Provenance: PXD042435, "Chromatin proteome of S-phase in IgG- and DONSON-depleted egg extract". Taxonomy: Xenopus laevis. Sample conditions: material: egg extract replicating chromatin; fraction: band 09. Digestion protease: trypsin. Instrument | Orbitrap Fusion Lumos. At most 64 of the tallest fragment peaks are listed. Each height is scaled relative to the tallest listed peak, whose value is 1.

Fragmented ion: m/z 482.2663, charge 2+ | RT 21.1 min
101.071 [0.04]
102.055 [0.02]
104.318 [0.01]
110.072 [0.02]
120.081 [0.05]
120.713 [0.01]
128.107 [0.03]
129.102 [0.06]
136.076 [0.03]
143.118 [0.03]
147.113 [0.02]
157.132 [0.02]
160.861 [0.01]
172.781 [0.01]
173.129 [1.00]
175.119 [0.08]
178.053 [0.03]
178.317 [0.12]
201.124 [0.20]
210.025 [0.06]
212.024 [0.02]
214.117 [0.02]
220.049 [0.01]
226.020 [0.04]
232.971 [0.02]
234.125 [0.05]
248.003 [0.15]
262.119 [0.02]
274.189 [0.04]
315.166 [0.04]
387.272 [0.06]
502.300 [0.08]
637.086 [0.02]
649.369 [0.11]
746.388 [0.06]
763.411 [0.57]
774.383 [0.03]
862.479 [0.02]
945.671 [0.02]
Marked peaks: 175.119 y1 +R, 274.189 y2 +V, 387.272 y3 +I, 502.300 y4 +D, 649.369 y5 +F, 763.411 y6 +N, 862.479 y7 +V, 201.124 b2 +TV, 315.166 b3 +N, 746.388 y6-NH3, 173.129 a2, 214.117 VN internal, 234.125 NF-CO internal, 262.119 NF internal, 120.081 F immonium
Suggested sequence: TVNFDIVR, probability 0.99
Modified residues: none | Calculated mass: 962.5185 Da | Share of listed intensity explained: 75% | Bonds covered: 7 of 7 | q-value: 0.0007 | Organism: Xenopus laevis